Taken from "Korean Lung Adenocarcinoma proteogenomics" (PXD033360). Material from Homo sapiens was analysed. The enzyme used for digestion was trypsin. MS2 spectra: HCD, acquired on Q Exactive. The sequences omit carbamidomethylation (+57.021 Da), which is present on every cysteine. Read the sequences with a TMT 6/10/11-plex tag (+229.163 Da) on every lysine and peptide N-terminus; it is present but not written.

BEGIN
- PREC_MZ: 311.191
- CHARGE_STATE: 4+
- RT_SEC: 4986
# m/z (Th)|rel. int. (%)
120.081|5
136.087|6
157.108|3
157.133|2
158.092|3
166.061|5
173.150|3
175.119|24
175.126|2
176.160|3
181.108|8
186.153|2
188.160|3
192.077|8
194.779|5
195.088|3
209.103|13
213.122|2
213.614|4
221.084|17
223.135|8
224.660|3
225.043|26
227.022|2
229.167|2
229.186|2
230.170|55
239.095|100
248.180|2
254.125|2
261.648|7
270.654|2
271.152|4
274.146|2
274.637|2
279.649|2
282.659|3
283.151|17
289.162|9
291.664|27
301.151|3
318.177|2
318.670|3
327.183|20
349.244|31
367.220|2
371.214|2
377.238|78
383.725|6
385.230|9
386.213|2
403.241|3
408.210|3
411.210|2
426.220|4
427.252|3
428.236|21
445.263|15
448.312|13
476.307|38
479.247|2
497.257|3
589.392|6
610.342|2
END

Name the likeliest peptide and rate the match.
FVLAHGGRR
Probability correct: 99%
Could also be: none

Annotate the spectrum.
- y1, 175.119
- y4, 445.263
- y4++, 223.135
- y5++, 291.664
- y5+++, 194.779
- y6++, 327.183
- y7++, 383.725
- b1, 377.238
- b2, 476.307
- b3, 589.392
- y1-H2O, 157.108
- y1-NH3, 158.092
- y3-NH3, 371.214
- y4-H2O, 427.252
- y4-NH3, 428.236
- y5-NH3++, 283.151
- y6-NH3++, 318.670
- a1, 349.244
- a2, 448.312
- AH-CO internal, 181.108
- HG internal, 195.088
- AH internal, 209.103
- GGR internal, 271.152
- HGGR internal, 408.210
- F immonium, 120.081
- tag ion, 230.170